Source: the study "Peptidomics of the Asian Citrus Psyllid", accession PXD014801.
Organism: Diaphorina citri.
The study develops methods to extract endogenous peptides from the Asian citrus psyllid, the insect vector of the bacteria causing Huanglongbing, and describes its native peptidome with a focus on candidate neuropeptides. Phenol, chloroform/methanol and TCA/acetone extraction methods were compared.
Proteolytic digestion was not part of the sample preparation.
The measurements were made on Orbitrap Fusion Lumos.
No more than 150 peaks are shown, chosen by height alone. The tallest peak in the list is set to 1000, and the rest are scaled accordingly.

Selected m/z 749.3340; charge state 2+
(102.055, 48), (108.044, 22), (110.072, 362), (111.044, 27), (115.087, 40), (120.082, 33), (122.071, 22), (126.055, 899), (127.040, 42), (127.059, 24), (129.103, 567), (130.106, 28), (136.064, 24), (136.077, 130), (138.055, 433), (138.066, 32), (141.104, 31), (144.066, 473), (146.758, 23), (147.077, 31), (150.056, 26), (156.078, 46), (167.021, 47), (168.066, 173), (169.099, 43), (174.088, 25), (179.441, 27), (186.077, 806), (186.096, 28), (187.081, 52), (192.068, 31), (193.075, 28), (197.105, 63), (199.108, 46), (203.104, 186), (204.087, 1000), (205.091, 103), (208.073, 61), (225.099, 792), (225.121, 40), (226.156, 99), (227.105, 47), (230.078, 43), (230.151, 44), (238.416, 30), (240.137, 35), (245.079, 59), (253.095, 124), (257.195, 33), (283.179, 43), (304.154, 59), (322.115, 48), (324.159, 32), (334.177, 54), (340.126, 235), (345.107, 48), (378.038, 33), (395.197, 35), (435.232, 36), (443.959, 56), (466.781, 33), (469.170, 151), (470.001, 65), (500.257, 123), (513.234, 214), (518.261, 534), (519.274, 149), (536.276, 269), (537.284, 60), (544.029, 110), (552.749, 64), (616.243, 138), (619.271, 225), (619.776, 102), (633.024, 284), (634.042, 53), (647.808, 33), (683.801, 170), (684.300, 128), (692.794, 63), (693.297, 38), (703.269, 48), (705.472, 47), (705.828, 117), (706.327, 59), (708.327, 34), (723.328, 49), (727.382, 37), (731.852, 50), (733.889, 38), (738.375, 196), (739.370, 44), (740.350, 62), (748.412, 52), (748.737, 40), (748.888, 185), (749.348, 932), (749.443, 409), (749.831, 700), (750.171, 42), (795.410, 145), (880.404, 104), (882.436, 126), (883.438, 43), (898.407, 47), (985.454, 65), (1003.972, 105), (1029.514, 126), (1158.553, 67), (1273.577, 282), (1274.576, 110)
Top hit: SHDEFSGPKHDEL
Certainty: confident
Modified residues: none; Formula: C64H92N18O24; Cleavages seen: 10 of 12; Protein: peptidylprolyl isomerase (LOC103521664, A0A1S3DPH7); Residues: 114-126; Precursor neutral mass: 1496.653 Da; Residues the ladder does not order: P8-K9, H10-D11
Assigned peaks:
  225.099 b2
  110.072 Imm-H
  1273.577 y11
  340.126 b3
  619.271 b11^2+
  513.234 y4
  738.375 y6
  683.801 b12^2+
  469.170 b4
  795.410 y7
  616.243 b5
  684.300 b12^2+ M+1
  882.436 y8
  1029.514 y9
  705.828 y12^2+
  1274.576 y11 M+1
  619.776 b11^2+ M+1
  1158.553 y10
  985.454 b9
  552.749 b10-18^2+
  197.105 a2
  706.327 y12^2+ M+1
  102.055 Imm-E
  703.269 b6
  322.115 b3-18
  283.179 internal-GPK
  883.438 y8 M+1
  120.082 Imm-F